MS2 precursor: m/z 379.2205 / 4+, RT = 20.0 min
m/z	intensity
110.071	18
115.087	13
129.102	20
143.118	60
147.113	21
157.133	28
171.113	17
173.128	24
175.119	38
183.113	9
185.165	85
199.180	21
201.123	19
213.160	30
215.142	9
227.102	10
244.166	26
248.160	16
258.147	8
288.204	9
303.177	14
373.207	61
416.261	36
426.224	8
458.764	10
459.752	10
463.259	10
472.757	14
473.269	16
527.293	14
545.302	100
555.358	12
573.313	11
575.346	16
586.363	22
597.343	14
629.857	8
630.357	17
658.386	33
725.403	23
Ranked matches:
- AAILNLHQHLQQK, probability 0.90
Calculated mass: 1512.8525 Da
Error: +0.3 ppm
Explained intensity: 12%
Backbone bonds with an ion: 4 of 12
Species: Bos taurus
Measured neutral mass: 1512.853 Da
What each peak is:
  110.07 Imm-H
  115.09 a2
  129.10 y1-18
  147.11 y1
  258.15 y2-17
  459.75 y7^2
  573.31 y9^2
  629.86 y10^2

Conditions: Sample source (organism): Bos taurus. The protein sample was treated with trypsin for digestion. Instrument: Q Exactive HF (fragmentation by HCD).